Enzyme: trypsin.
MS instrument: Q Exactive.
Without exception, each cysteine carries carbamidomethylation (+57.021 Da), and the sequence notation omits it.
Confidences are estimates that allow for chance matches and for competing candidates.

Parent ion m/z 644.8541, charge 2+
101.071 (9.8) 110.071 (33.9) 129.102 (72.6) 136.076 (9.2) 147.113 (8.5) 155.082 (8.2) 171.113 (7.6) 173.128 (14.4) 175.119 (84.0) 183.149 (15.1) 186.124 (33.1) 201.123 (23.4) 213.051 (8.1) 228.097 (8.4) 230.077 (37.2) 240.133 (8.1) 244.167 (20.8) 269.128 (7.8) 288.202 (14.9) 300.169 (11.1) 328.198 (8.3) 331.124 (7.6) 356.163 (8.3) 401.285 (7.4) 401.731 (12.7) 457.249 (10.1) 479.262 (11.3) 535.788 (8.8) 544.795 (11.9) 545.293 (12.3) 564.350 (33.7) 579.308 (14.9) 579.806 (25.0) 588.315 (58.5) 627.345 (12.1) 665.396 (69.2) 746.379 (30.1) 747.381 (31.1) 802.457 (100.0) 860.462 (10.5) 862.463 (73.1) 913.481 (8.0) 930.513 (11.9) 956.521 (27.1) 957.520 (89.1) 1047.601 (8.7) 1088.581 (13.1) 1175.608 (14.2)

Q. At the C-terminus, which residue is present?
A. That is arginine (R).

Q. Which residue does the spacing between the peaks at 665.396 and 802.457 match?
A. A residue mass of 137.059, that of histidine (H), matches the observed gap of 137.061.

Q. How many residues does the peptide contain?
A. Its length is 11 residues.

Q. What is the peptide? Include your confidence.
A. ISGTQHTYILR
Match confidence: 99%

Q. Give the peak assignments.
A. y1 175.119, y2 288.202, y3 401.285, y4 564.350, y5 665.396, y6 802.457, y6++ 401.731, y7 930.513, y9 1088.581, y9++ 544.795, y10 1175.608, y10++ 588.315, b2 201.123, y7-NH3 913.481, y7-NH3++ 457.249, y9-H2O++ 535.788, y10-H2O++ 579.308, b3-H2O 240.133, a2 173.128, imm(Q) 101.071, imm(H) 110.071, imm(Y) 136.076, y9++ isotope 545.293

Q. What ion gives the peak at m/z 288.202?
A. Ion y2 is the peak at m/z 288.202: the last 2 residues (LR), charge 1+.

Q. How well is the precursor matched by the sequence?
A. Theory gives m/z 644.8540; the error is then +0.1 ppm.